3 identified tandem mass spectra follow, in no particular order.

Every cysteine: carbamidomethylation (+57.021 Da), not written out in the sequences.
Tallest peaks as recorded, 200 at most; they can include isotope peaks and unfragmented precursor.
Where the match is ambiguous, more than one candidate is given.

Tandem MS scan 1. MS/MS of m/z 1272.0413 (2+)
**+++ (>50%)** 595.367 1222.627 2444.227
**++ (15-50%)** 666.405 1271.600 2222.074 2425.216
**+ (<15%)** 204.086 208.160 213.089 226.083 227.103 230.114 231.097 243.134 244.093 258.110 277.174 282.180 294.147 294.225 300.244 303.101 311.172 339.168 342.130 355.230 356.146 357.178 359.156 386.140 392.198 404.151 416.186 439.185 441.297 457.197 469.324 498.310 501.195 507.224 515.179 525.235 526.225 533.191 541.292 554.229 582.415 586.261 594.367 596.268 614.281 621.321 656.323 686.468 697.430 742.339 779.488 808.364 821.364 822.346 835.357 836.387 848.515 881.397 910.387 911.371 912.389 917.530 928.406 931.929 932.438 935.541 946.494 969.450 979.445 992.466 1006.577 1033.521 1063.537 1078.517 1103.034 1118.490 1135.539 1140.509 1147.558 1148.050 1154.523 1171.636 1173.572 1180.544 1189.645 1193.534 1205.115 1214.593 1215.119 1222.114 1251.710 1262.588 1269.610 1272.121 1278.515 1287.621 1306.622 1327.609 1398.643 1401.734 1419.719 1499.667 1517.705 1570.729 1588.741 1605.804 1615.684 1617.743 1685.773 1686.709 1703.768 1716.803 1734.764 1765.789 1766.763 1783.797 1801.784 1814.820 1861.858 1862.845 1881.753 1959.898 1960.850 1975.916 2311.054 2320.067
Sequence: ENIEGAQDATENS(+79.97)ASS(+79.97)LAPGFIR(+6.02) (confidence 0.95)
Chemical formula: C93[13C]6H159N29O45P2
Stretches of unproven order: E1-N2, E4-A6, T10-A14, I22-R23
Peak annotations: y2 = 294.23, y3 = 441.30, y4 = 498.31, y5 = 595.37, y6 = 666.41, y7 = 779.49, y8 = 946.49, y9 = 1033.52, y14 = 1615.68, y14++ = 808.36, y15 = 1686.71, y16 = 1801.78, b2 = 244.09, b3 = 357.18, b6 = 614.28, b7 = 742.34, b9 = 928.41, y8-H3PO4 = 848.52, y9-H3PO4 = 935.54, y10-H3PO4 = 1006.58, y11-H3PO4 = 1173.57, y12-H3PO4 = 1287.62, y14-H3PO4 = 1517.71, y15-H3PO4 = 1588.74, y15-NH3++ = 835.36, y16-H3PO4 = 1703.77, y19-H3PO4 = 1959.90, b2-H2O = 226.08, b3-H2O = 339.17, b5-H2O = 525.24, b5-NH3 = 526.23, b6-H2O = 596.27, b9-H2O = 910.39, b9-NH3 = 911.37, internal EGA = 258.11, internal LAP = 282.18

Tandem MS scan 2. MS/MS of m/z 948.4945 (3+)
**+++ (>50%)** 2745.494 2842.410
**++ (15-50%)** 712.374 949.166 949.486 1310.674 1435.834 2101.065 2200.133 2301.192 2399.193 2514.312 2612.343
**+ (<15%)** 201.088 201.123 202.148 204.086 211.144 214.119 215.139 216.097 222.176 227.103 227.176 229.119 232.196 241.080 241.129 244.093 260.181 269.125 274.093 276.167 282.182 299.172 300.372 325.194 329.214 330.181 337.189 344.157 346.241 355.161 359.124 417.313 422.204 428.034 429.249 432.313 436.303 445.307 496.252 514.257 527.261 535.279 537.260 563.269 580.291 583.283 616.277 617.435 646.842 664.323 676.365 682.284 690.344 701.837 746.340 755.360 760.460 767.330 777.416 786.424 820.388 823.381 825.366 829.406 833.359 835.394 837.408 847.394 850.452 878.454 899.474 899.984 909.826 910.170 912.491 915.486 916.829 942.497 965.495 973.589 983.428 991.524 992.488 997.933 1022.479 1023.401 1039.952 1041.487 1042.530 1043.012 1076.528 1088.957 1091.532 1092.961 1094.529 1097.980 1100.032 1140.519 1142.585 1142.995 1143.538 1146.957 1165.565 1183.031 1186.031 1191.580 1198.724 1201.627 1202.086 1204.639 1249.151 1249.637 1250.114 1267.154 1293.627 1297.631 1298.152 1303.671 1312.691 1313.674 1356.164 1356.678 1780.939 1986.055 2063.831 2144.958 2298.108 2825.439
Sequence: K(+4.03)VNVTVDYIR(+6.02)PAS(+79.97)PATETVPAFSER(+6.02) (confidence 0.99)
Chemical formula: C110[13C]12H192[2H]4N33O42P
Stretches of unproven order: Y8-R10, P11-S13, P14-A15, T16-E17, T18-V19, P20-R25
Peak annotations: y6 = 712.37, y8 = 912.49, y10 = 1142.59, y12 = 1310.67, y15++ = 823.38, y18++ = 1042.53, y19++ = 1100.03, y20 = 2298.11, y21 = 2399.19, y22++ = 1249.64, y24++ = 1356.16, b2 = 232.20, b3 = 346.24, b4 = 445.31, b7 = 760.46, b10 = 1198.72, y4-NH3 = 527.26, y10-NH3++ = 563.27, y12-NH3 = 1293.63, y12-H2O++ = 646.84, y13-H3PO4++ = 690.34, y18-H3PO4 = 1986.06, y19-H3PO4 = 2101.07, y19-NH3++ = 1091.53, y20-H3PO4 = 2200.13, y21-H3PO4 = 2301.19, y21-NH3++ = 1191.58, y23-H3PO4 = 2514.31, y23-H2O++ = 1297.63, y23-NH3++ = 1298.15, b3-NH3 = 329.21, b13-H3PO4 = 1435.83, a4 = 417.31, parent-H2O+++ = 942.50, internal VT = 201.12, internal VN = 214.12, internal R(+6.02)P = 260.18

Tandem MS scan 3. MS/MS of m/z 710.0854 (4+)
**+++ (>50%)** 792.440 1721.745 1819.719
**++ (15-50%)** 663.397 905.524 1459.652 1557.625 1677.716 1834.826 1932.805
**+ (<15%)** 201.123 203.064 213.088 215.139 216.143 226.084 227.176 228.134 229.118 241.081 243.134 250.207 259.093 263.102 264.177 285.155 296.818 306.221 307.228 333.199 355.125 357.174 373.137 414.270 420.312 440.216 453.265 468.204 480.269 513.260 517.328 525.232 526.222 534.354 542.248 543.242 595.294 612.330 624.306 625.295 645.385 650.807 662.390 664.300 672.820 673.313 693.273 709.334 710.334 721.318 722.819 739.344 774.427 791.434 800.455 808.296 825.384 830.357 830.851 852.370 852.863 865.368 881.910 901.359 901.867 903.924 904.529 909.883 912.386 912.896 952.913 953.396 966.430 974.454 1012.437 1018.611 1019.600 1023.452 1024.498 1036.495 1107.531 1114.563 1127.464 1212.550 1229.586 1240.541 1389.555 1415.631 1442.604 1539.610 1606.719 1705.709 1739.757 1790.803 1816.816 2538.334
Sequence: R(+6.02)TS(+79.97)FDDR(+6.02)LEDDDFDLIEENLGVK(+4.03) (confidence 0.90); else R(+6.02)T(+79.97)SFDDR(+6.02)LEDDDFDLIEENLGVK(+4.03) (confidence 0.05)
Same sequence; the site is what is uncertain.
Chemical formula: C105[13C]12H178[2H]4N31O48P
Stretches of unproven order: R1-T2, S3-D5, R7-E9, F13-D14, V22-K23
Peak annotations for the first candidate: y2 = 250.21, y3 = 307.23, y4 = 420.31, y5 = 534.35, y6 = 663.40, y7 = 792.44, y8 = 905.52, y8++ = 453.27, y9 = 1018.61, b2 = 264.18, b5 = 693.27, b6 = 808.30, b9 = 1212.55, b11 = 1442.60, b12 = 1557.63, b14 = 1819.72, b15 = 1932.81, b16++ = 1023.45, y5-NH3 = 517.33, y6-H2O = 645.39, y7-H2O = 774.43, b3-H3PO4 = 333.20, b4-H3PO4 = 480.27, b5-H3PO4 = 595.29, b7-NH3 = 953.40, b9-H3PO4 = 1114.56, b10-H3PO4 = 1229.59, b11-H3PO4++ = 672.82, b12-H3PO4 = 1459.65, b12-H2O = 1539.61, b13-H3PO4 = 1606.72, b14-H3PO4 = 1721.75, b14-H2O++ = 901.36, b15-H3PO4 = 1834.83, b16-H3PO4++ = 974.45, internal DL-CO = 201.12, internal LE-CO = 215.14, internal LI = 227.18, internal NL = 228.13, internal DL = 229.12, internal EE-H2O = 241.08, internal LE = 243.13, internal EE = 259.09, internal FD = 263.10, internal NLG = 285.16, internal EEN-H2O = 355.13, internal ENL = 357.17, internal EEN = 373.14, internal LE-CO iso1 = 216.14, b14-H2O++ iso1 = 901.87

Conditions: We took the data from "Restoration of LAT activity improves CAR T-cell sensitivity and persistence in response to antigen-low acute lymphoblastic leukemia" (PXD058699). The sample material stems from Homo sapiens. The study asks why CD22BBz CAR T-cells respond poorly to antigen-low leukemia, using SILAC phosphoproteomics. CD22BBz CAR Jurkat cells were co-incubated for 15 minutes with NALM6 cells expressing wild-type or low CD22. Heavy and light CAR-Jurkat cells were mixed per replicate, with label-flip in two of four replicates. Peptides were generated by digestion with trypsin. Data were collected on Q Exactive HF-X. Multiply charged fragments may be listed at their singly charged m/z, since the data were charge-deconvoluted.